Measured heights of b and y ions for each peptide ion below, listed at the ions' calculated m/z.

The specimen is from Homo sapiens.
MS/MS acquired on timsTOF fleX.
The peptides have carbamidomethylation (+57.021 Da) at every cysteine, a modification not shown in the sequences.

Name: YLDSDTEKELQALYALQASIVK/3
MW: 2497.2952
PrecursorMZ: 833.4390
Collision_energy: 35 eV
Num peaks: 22
392.1816 100 b3
446.2973 32 y4
517.3344 61 y5
645.3930 61 y6
695.2883 33 b6
697.3277 42 b12++
753.8698 69 b13++
758.4771 44 y7
824.3309 45 b7
829.5142 54 y8
902.5144 56 y16++
927.4620 42 b16++
953.0382 51 y17++
992.5775 34 y9
1027.0099 9 b18++
1054.0677 67 y19++
1105.6616 56 y10
1111.5812 55 y20++
1176.6021 40 b21++
1176.6987 53 y11
1194.5525 24 b10
1393.6482 9 b12

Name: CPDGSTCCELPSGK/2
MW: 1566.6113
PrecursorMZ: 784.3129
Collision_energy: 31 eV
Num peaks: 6
388.2191 12 y4
430.1391 99 b4
517.1711 100 b5
778.2495 47 b7
950.4070 12 y8
1180.4067 72 b10

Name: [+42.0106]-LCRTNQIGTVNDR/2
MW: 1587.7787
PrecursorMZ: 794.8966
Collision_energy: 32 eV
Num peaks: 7
290.1459 100 y2
573.2814 13 b4
1016.5120 50 y9
1117.5596 64 y10
1185.6045 14 b10
1299.6473 53 b11
1414.6743 57 b12